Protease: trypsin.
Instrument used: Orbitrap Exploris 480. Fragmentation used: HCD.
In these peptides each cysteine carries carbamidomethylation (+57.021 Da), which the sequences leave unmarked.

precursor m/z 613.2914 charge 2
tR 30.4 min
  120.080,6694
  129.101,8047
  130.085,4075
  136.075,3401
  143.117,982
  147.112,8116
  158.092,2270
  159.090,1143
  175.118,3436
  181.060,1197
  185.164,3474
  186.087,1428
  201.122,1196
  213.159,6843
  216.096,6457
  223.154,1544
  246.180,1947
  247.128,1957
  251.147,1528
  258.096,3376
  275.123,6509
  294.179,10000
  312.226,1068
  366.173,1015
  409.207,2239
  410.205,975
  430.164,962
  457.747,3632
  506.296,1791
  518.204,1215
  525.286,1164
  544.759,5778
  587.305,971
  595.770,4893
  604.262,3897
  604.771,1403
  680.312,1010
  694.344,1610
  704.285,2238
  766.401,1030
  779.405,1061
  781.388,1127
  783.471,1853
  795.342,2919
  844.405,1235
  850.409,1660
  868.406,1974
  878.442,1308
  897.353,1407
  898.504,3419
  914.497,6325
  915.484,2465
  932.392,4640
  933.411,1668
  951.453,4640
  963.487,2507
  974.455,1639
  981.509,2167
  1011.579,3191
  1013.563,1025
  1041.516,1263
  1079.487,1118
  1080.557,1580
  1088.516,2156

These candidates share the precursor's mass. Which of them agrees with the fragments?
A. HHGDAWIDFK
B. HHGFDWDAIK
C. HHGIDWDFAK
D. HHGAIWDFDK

Select A (HHGDAWIDFK).

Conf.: 99%
Ions assigned:
| m/z | ion |
|---|---|
| 120.080 | imm. F |
| 129.101 | y1-H2O |
| 130.085 | y1-NH3 |
| 147.112 | y1 |
| 159.090 | imm. W |
| 247.128 | a2 |
| 275.123 | b2 |
| 294.179 | y2 |
| 409.207 | y3 |
| 518.204 | b5 |
| 544.759 | y9^2 |
| 604.771 | prec-NH3^2 |
| 704.285 | b6 |
| 779.405 | y6 |
| 932.392 | b8 |
| 951.453 | y8 |
| 1088.516 | y9 |